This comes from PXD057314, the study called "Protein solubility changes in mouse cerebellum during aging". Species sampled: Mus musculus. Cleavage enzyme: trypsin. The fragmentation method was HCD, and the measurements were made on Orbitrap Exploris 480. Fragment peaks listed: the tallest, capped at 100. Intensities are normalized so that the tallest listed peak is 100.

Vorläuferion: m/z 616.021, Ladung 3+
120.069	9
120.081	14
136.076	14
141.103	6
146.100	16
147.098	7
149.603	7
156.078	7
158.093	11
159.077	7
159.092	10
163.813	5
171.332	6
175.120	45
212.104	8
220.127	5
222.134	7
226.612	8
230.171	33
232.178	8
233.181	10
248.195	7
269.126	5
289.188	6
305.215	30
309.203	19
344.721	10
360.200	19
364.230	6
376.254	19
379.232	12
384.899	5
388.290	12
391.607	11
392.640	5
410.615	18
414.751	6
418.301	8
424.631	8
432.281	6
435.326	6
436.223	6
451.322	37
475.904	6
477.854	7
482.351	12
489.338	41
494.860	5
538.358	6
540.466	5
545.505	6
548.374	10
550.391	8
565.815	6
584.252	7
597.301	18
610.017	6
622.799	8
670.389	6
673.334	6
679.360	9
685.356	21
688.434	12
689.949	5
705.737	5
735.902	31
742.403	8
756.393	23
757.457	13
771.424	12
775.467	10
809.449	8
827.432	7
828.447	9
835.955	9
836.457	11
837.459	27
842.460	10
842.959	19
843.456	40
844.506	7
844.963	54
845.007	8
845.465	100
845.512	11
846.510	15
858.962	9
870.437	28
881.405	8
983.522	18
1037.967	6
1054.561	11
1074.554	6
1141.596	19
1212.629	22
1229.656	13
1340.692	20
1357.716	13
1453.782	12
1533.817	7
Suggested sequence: (tmtpro)-ALQASALNAWRGQR, probability 99%
Modifications: a TMTpro tag on the N-terminus
Chemical formula: C74[13C]7H133N25[15N]2O22
Theoretical neutral mass: 1845.0294 Da
Explained intensity: 35%
Bonds covered: 8 of 13
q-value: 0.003
Source protein: Fructose-bisphosphate aldolase C (Aldoc, P05063)
Protein positions: 305-318
Taxon: Mus musculus
Measured neutral mass: 1845.041 Da
Explained peaks: 175.120 = y1; 489.338 = b2; 735.902 = y13²⁺; 305.215 = intact tag; 870.437 = y7-NH3; 756.393 = y6-NH3; 1212.629 = y11-NH3; 685.356 = y5-NH3; 1340.692 = y12-NH3; 360.200 = y3; 376.254 = b1; 1141.596 = y10-NH3; 983.522 = y8-NH3; 846.510 = b6; 1229.656 = y11; 1357.716 = y12; 757.457 = b5-H2O; 1453.782 = y13-NH3; 688.434 = b4; 1054.561 = y9-NH3; 158.093 = y1-NH3; 159.092 = immonium W; 775.467 = b5; 679.360 = y12²⁺; 610.017 = parent-H2O³⁺